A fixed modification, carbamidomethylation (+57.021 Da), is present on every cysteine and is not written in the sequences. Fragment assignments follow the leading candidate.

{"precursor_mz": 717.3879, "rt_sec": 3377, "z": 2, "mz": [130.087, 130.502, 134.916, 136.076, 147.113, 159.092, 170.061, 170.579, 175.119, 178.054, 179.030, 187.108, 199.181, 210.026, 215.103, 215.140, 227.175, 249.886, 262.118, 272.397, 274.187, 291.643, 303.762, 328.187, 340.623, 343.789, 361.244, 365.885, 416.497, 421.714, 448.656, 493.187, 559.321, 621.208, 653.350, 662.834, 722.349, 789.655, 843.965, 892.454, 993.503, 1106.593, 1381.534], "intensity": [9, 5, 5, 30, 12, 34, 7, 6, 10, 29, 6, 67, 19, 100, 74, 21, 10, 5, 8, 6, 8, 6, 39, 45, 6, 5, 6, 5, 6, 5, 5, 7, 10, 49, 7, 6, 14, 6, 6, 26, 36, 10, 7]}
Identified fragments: 147.113 is y1 +K | 361.244 is y3 +TI | 722.349 is y6 +SNC | 892.454 is y8 +GL | 993.503 is y9 +T | 1106.593 is y10 +L | 215.103 is b2 +DV | 328.187 is b3 +L | 130.087 is y1-NH3 | 187.108 is a2
First choice: DVLLTGLSNCTIK (99%)
PTMs: only the fixed ones
Formula: C61H108N16O21S
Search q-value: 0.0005
Protein's organism: Equus caballus
Observed mass: 1432.761 Da
Order not fixed by the main ion series: D1-V2, G6-L7, S8-C10, T11-I12

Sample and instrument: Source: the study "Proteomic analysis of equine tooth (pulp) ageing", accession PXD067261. organism=Equus caballus. Sample conditions: material: dental pulp of cheek tooth; extract: guanidine hydrochloride extract. Peptides were generated by digestion with trypsin. Acquisition was done on Q Exactive HF.